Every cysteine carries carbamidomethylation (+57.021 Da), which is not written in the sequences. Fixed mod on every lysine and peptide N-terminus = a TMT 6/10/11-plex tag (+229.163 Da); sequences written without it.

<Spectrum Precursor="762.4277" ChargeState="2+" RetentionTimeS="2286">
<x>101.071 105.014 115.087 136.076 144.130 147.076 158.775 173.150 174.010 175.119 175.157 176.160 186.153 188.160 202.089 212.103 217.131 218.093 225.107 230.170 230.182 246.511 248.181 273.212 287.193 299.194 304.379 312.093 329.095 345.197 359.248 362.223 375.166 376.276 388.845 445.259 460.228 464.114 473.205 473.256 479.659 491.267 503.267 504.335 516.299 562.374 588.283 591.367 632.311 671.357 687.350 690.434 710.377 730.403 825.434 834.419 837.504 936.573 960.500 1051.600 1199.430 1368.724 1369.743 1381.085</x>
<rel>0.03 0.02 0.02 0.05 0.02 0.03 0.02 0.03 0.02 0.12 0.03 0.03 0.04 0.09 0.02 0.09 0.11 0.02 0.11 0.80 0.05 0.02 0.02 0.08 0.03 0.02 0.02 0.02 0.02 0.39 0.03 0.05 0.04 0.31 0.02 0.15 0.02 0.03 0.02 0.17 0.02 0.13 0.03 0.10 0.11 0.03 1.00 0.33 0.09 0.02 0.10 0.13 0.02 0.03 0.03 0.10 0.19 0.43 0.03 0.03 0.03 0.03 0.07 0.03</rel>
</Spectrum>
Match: DQN(+0.98)VFVSQK, probability 99%
Theoretical neutral mass: 1522.8397 Da; Protein: Collagen alpha-3(VI) chain (Col6a3, E9PWQ3); Location: 1845-1853; Neutral mass: 1522.841 Da
Identified fragments:
- immonium Q, 101.07
- cleaved tag, 230.17
- b1, 345.20
- y1-NH3, 359.25
- y1, 376.28
- a2, 445.26
- b2, 473.26
- y2, 504.34
- b3, 588.28
- y3, 591.37
- b4, 687.35
- y4, 690.43
- b5, 834.42
- y5, 837.50
- y6, 936.57
- y7, 1051.60

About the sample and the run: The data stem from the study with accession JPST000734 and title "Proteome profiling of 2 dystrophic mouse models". Species sampled: Mus musculus. Enzyme used for proteolysis: trypsin. Fragmentation by HCD; spectra measured on Q Exactive.